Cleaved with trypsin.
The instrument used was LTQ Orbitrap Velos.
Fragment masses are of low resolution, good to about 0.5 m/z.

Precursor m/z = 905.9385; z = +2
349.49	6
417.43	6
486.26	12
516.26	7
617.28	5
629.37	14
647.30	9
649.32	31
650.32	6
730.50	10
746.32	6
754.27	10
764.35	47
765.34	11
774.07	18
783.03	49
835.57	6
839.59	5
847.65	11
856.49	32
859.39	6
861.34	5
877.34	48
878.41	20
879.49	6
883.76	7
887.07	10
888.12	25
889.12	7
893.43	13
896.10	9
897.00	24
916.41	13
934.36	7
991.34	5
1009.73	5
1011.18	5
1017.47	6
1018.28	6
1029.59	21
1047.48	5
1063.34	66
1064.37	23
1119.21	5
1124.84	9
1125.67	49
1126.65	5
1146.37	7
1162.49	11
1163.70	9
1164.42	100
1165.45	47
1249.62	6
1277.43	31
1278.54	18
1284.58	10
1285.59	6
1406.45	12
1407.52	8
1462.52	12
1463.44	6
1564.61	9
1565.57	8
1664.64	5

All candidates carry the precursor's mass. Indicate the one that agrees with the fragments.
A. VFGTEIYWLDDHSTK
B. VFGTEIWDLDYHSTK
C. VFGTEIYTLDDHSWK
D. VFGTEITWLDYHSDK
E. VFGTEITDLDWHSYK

D
b and y ion matches: 9 for A, 9 for B, 9 for C, 19 for D and 11 for E.

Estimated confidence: confident
Peak assignments: 486.26 -> y4; 516.26 -> b5-H2O; 629.37 -> b6-H2O; 647.30 -> b6; 649.32 -> y5; 650.32 -> y5 isotope; 746.32 -> y6-H2O; 754.27 -> y12++; 764.35 -> y6; 765.34 -> y6 isotope; 774.07 -> y13-H2O++; 783.03 -> y13++; 856.49 -> y14++; 859.39 -> y7-H2O; 877.34 -> y7; 878.41 -> y7 isotope; 897.00 -> prec-H2O++; 916.41 -> b8-H2O; 934.36 -> b8; 1029.59 -> b9-H2O; 1047.48 -> b9; 1063.34 -> y8; 1064.37 -> y8 isotope; 1146.37 -> y9-H2O; 1162.49 -> b10; 1164.42 -> y9; 1165.45 -> y9 isotope; 1277.43 -> y10; 1278.54 -> y10 isotope; 1406.45 -> y11; 1407.52 -> y11 isotope; 1462.52 -> b12; 1463.44 -> b12 isotope; 1564.61 -> y13; 1565.57 -> y13 isotope; 1664.64 -> b14